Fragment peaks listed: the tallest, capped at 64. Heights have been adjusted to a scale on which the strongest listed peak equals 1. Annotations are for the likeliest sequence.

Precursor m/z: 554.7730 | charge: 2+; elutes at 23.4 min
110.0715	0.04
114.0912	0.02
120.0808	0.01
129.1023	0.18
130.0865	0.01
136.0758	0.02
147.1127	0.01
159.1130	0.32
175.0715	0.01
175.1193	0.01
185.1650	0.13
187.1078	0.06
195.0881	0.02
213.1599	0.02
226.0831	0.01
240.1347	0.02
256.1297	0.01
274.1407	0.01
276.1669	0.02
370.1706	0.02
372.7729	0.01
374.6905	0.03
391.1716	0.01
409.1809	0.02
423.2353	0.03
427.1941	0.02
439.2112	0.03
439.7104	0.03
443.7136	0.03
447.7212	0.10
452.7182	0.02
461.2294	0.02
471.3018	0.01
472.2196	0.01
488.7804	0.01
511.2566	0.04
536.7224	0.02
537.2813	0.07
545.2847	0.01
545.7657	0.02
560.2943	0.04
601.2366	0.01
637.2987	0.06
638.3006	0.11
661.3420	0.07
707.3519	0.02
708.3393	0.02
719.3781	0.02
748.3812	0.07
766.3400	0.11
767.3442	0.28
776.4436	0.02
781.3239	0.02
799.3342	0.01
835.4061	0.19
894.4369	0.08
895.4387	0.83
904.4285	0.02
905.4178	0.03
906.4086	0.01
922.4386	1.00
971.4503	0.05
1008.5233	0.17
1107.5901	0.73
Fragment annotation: 175.1193 (y1), 276.1669 (y2), 423.2353 (y3), 560.2943 (y4), 661.3420 (y5), 748.3812 (y6), 374.6905 (y6^2+), 835.4061 (y7), 922.4386 (y8), 511.2566 (y9^2+), 187.1078 (b2), 274.1407 (b3), 904.4285 (y8-H2O), 905.4178 (y8-NH3), 452.7182 (y8-H2O^2+), 256.1297 (b3-H2O), 159.1130 (a2), 545.7657 (prec-H2O^2+), 110.0715 (imm(H)), 120.0808 (imm(F))
Putative peptide: SVSSSTHFTR
Estimated probability: 0.99
PTMs: none
Theoretical neutral mass: 1107.5309 Da
Precursor error: +0.5 ppm
Explained intensity: 37%
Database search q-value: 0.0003
From protein: Mitogen-activated protein kinase kinase kinase 1 (MAP3K1, Q13233)
Location: 842-851
Taxon: Homo sapiens
Neutral mass: 1107.531 Da
Order not fixed by the main ion series: none

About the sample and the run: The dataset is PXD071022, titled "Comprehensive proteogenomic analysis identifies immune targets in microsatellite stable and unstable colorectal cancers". The sample comes from Homo sapiens. The sample: material: primary tumor tissue (colon); clinical group: colorectal adenocarcinoma; extract: HLA class I peptides (W6/32 immunoprecipitation). Enzyme field: none; sample not digested. Source instrument: Orbitrap Ascend.